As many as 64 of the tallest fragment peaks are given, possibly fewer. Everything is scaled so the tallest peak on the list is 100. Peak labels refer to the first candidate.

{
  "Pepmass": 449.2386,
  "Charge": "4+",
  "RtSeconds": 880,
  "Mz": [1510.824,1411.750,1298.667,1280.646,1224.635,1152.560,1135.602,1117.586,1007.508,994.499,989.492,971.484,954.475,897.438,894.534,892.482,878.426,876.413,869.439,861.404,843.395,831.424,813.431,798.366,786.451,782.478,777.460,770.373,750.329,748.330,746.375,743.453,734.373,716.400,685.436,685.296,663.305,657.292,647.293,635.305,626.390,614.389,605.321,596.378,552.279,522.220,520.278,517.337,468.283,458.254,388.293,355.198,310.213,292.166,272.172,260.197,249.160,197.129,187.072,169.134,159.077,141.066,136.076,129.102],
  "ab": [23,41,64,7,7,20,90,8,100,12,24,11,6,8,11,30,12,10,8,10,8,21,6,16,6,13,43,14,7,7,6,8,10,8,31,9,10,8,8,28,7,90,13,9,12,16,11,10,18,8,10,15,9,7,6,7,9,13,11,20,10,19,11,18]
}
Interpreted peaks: nothing assigned
Possible sequences: no reliable match
Observed mass: 1792.925 Da

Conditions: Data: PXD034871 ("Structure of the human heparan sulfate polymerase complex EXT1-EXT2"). The sample comes from Homo sapiens. Experimental condition: strain: FreeStyle 293-F; material: purified recombinant protein complex (EXT1-EXT2); genotype: co-expression of N-terminally truncated EXT1 and EXT2 (His-tagged, secreted); extract: in-gel trypsin digest. The peptides result from digestion with trypsin. Note that the instrument was Q Exactive.